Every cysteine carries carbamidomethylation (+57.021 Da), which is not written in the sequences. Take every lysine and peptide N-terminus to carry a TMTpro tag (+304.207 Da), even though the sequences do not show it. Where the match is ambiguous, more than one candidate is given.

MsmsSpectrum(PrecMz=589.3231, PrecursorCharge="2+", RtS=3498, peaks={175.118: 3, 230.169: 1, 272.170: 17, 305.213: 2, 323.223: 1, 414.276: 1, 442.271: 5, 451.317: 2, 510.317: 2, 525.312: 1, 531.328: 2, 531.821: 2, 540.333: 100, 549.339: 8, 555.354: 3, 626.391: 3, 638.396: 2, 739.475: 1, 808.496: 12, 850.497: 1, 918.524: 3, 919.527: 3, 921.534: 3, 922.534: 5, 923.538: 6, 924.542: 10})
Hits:
  HIALS(+79.97)PR: low
  HLALS(+79.97)PR: low
These differ only by I and L, which have the same mass.
Neutral mass: 1176.632 Da
Identified fragments for the leading candidate: 175.12: y1, 272.17: y2, 305.21: whole tag, 414.28: a1, 442.27: b1, 525.31: y5-H3PO4, 540.33: precursor-H3PO4 2+, 555.35: b2, 626.39: b3, 638.40: y6-H3PO4, 739.48: b4, 808.50: b5-H3PO4

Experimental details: Experimental condition: fraction: 1. Protease used: trypsin. How were the ions fragmented? By HCD.